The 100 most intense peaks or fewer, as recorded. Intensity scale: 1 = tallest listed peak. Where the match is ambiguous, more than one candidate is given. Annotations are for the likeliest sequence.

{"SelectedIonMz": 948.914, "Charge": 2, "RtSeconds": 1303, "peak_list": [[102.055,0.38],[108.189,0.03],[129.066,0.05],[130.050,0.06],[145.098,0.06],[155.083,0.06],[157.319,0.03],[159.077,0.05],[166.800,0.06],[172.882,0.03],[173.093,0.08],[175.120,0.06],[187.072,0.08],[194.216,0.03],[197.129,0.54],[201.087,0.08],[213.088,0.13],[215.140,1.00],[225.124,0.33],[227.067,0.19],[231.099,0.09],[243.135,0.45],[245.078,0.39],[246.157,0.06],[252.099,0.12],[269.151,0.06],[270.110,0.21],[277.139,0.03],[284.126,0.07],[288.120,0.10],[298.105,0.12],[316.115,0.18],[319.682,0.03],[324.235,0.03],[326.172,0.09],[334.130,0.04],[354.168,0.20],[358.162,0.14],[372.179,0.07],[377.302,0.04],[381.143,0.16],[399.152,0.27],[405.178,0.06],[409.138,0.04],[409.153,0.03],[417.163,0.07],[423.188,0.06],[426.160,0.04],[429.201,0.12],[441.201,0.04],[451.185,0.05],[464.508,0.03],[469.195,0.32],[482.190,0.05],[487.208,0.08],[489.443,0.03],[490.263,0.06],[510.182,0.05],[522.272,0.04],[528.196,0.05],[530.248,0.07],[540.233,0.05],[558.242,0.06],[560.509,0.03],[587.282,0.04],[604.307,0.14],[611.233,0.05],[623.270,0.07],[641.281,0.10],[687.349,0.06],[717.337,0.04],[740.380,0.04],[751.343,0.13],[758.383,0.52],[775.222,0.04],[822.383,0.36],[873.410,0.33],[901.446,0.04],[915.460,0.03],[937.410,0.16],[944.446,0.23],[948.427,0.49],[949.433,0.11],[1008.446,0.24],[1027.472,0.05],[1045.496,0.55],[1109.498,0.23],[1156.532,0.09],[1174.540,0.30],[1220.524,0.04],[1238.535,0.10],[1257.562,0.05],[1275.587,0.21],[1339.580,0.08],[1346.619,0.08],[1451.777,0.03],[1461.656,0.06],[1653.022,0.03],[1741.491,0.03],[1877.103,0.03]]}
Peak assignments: y4 = 490.263, y5 +N = 604.307, y6 +M[Oxidation] = 751.343, y7 +A = 822.383, y8 +D = 937.410, y9 +A = 1008.446, y10 +T = 1109.498, y11 +E = 1238.535, y12 +T = 1339.580, b2 +EL = 243.135, b3 +E = 372.179, b4 +D = 487.208, b5 +A = 558.242, y5-NH3 = 587.282, y6-CH4SO = 687.349, y7-CH4SO = 758.383, y8-CH4SO = 873.410, y9-CH4SO = 944.446, y10-CH4SO = 1045.496, y11-CH4SO = 1174.540, y11-H2O = 1220.524, y12-CH4SO = 1275.587, y13-CH4SO = 1346.619, y14-CH4SO = 1461.656, b2-H2O = 225.124, b3-H2O = 354.168, b4-H2O = 469.195, b5-H2O = 540.233, b6-H2O = 641.281, a1 = 102.055, a2 = 215.140, a5 = 530.248, DAT-H2O internal = 270.110, DAT internal = 288.120, EDA-H2O internal = 298.105, EDA internal = 316.115, LED internal = 358.162, EDAT internal = 417.163, LEDA internal = 429.201
Peptide call: ELEDATETADAM[Oxidation]NREVS (99%)
PTMs: oxidation on M12
Calculated mass: 1895.8055 Da
Matched intensity: 62%
Bonds covered: 12 of 16
Protein match: Myosin-9 (MYH9, P35579)
Position in protein: 1899-1915
Measured neutral mass: 1895.813 Da
Order not fixed by the main ion series: E1-L2, R14-S17

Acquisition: Organism of origin: Homo sapiens. Sample details: clinical group: histologically normal; time: adult; material: B cells; extract: basic reversed-phase peptide fractionation; method: basic reversed-phase fractionation, LTQ Orbitrap Velos; fraction: 03. MS2 fragmentation method: HCD.